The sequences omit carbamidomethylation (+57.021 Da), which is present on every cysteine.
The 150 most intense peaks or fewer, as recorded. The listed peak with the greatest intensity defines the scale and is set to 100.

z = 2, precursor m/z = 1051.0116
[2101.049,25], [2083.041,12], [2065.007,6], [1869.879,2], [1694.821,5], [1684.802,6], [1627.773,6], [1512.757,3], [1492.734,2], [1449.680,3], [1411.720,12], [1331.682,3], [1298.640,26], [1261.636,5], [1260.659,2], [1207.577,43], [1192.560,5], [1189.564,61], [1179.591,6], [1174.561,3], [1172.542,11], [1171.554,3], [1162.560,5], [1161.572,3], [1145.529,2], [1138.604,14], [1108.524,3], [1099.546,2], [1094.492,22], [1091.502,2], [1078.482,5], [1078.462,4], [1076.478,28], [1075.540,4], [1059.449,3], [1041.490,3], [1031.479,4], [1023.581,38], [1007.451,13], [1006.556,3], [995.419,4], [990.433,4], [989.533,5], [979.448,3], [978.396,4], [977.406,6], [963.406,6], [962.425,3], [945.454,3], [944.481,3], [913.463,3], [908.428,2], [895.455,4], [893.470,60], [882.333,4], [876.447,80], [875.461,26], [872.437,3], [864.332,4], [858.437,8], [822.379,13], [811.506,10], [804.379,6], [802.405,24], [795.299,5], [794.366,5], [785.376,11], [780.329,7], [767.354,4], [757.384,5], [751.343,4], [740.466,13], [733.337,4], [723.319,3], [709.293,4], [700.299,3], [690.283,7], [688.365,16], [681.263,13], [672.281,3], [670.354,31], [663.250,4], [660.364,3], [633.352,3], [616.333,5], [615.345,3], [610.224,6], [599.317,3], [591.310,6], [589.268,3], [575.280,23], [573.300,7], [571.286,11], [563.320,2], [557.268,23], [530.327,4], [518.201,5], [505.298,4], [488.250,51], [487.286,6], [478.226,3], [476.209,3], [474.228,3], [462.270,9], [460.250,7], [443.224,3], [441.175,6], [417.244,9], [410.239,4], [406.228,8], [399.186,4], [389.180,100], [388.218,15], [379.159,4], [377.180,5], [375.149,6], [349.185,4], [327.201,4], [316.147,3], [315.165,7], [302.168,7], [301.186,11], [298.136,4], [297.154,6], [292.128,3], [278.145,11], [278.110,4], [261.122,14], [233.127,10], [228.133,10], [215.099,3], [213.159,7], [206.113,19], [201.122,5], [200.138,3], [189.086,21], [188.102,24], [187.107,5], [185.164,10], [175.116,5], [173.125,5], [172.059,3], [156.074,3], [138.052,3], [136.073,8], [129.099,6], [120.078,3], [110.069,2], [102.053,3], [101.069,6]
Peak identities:
* 175.116 = y1
* 417.244 = y3
* 530.327 = y4
* 740.466 = y6
* 811.506 = y7
* 1023.581 = y9
* 1138.604 = y10
* 1298.640 = y11
* 1411.720 = y12
* 1512.757 = y13
* 1627.773 = y14
* 1684.802 = y15
* 215.099 = b2
* 316.147 = b3
* 690.283 = b7
* 963.406 = b9
* 1006.556 = y9-NH3
* 1869.879 = y17-NH3
* 298.136 = b3-H2O
* 399.186 = b4-H2O
* 672.281 = b7-H2O
* 785.376 = b8-H2O
* 187.107 = a2
Assignment: DVTTGDTLCDPDAPIILER (probable, 90%)
Modifications: only the fixed ones
Molecular formula: C88H145N23O34S
Calculated mass: 2100.0045 Da
Explained intensity: 14%
Backbone bonds with an ion: 14 of 18
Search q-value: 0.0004
Neutral mass: 2100.009 Da

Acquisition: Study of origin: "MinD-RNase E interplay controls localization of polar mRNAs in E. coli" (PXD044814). The sample was sourced from Escherichia coli. Recorded for this sample: strain: chi1488 (minicell-producing); material: minicells (cell poles); extract: anti-GFP pull-down of MS2-GFP-bound RNA, on-bead tryptic digest. Protein digestion was performed with trypsin. MS/MS acquired on Q Exactive Plus. Fragment peaks have been charge-reduced to 1+ wherever their charge could be determined.